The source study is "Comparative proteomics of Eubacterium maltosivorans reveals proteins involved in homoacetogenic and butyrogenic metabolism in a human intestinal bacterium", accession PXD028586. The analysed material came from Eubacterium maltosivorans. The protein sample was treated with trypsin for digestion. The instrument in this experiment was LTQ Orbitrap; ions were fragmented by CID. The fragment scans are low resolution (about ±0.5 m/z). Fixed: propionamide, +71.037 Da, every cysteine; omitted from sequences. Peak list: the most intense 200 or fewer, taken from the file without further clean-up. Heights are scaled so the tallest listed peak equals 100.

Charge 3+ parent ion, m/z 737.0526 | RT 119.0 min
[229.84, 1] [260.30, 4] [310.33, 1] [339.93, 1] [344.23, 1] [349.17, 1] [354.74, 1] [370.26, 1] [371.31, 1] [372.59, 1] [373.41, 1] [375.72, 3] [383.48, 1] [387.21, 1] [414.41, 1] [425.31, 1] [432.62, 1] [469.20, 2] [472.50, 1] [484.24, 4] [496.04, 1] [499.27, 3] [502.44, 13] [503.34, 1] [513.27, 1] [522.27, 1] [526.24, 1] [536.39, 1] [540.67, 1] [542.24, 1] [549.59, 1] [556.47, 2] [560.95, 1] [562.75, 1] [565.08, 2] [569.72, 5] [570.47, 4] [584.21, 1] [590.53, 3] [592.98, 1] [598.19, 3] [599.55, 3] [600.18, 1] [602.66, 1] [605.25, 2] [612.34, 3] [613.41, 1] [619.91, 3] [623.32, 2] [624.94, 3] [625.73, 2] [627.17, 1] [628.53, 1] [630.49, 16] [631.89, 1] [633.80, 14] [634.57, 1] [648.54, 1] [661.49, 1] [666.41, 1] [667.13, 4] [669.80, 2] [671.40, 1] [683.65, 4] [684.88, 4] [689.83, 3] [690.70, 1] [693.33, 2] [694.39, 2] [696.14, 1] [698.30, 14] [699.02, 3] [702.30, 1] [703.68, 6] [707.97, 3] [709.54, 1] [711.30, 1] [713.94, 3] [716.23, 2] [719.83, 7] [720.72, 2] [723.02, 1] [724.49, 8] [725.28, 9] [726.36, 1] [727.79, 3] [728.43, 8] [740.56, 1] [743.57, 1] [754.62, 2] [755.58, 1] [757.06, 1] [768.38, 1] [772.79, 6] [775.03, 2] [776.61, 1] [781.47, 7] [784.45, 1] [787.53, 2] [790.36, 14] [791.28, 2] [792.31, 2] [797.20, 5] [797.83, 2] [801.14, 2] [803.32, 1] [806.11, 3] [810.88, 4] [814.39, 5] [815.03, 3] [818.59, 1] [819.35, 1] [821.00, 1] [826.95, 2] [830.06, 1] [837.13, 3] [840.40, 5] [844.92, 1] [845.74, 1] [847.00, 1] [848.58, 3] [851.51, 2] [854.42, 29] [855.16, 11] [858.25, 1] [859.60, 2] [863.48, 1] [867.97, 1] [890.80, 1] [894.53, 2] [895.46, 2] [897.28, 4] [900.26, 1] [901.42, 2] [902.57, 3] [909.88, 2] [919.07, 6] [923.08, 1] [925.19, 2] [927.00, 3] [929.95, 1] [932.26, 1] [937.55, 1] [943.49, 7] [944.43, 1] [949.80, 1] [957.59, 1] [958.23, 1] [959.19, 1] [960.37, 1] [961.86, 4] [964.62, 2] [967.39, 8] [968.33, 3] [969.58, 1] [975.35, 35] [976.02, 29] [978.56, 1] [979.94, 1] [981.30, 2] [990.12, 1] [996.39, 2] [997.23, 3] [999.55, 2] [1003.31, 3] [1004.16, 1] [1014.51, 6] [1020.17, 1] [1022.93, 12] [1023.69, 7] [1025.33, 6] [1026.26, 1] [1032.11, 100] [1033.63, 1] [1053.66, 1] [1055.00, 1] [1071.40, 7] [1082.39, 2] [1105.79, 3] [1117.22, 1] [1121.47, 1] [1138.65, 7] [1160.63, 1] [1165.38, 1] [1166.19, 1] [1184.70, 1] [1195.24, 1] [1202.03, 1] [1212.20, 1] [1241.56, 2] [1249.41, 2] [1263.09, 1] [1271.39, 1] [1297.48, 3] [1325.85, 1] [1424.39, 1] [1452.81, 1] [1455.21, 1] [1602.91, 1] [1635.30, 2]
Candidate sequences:
1. ANYGKDFTAGIGAEAIQELLK: 99%
PTMs: none | Formula: C99H157N25O32 | Calculated mass: 2208.1426 Da | Mass error: -3.0 ppm | Explained intensity: 44% | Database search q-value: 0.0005 | Species: Eubacterium maltosivorans | Neutral mass: 2208.136 Da | Stretches of unproven order: A1-G4, K5-I11, A15-I16
Labelled peaks:
260.30 y2
502.44 y4
630.49 y5
814.39 y7
943.49 y8
1014.51 y9
902.57 y17++
1138.65 b11
633.80 b13++
698.30 b14++
790.36 b16++
854.42 b17++
919.07 b18++
975.35 b19++
1032.11 b20++
967.39 b19-NH3++
1022.93 b20-H2O++
503.34 y4 M+1
944.43 y8 M+1